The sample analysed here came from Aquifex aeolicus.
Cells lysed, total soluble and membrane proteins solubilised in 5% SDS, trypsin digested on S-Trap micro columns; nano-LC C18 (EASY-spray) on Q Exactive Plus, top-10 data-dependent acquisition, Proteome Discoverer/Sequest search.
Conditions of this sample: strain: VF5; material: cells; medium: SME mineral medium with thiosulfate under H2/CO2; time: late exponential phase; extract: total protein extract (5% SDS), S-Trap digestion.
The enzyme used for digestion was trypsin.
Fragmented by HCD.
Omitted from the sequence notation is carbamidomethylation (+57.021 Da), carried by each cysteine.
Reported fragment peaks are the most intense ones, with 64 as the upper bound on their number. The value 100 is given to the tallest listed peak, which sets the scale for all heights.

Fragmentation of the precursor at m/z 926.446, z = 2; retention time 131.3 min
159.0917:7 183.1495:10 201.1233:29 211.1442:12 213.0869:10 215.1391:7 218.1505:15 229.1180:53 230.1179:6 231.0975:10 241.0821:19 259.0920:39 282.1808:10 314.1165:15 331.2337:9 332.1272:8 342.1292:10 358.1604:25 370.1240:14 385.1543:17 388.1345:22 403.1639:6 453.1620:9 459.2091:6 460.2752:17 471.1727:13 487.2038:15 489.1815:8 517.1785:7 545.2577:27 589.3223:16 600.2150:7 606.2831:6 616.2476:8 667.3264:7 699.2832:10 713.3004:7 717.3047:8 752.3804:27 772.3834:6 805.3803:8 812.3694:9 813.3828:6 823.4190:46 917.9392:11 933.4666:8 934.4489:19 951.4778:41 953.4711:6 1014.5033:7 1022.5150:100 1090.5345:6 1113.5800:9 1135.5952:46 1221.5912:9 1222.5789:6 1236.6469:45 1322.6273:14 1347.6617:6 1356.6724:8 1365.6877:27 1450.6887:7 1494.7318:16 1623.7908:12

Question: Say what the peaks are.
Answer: 218.15 -> y2 +AK, 331.23 -> y3 +L, 460.28 -> y4 +E, 589.32 -> y5 +E, 752.38 -> y6 +Y, 823.42 -> y7 +A, 951.48 -> y8 +Q, 1022.52 -> y9 +A, 1135.60 -> y10 +L, 1236.65 -> y11 +T, 1365.69 -> y12 +E, 1494.73 -> y13 +E, 229.12 -> b2 +VE, 358.16 -> b3 +E, 487.20 -> b4 +E, 616.25 -> b5 +E, 933.47 -> y8-H2O, 934.45 -> y8-NH3, 699.28 -> b6-H2O, 812.37 -> b7-H2O, 201.12 -> a2, 459.21 -> a4, 917.94 -> precursor-NH3^2, 213.09 -> internal ET-H2O, 215.14 -> internal TL, 231.10 -> internal ET, 241.08 -> internal EE-H2O, 259.09 -> internal EE, 370.12 -> internal EEE-H2O, 388.13 -> internal EEE, 489.18 -> internal EEET, 517.18 -> internal EEEE

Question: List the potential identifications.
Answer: VEEEETLAQAYEELAK - high, 99%

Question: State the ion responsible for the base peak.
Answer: At m/z 1022.5150 the ion is y9, which denotes the last 9 residues (AQAYEELAK), charge 1+.

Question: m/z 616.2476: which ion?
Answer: m/z: 616.2476 | Ion: b5 | Description: the first 5 residues (VEEEE), charge 1+

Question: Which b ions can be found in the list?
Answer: b2, b3, b4 and b5.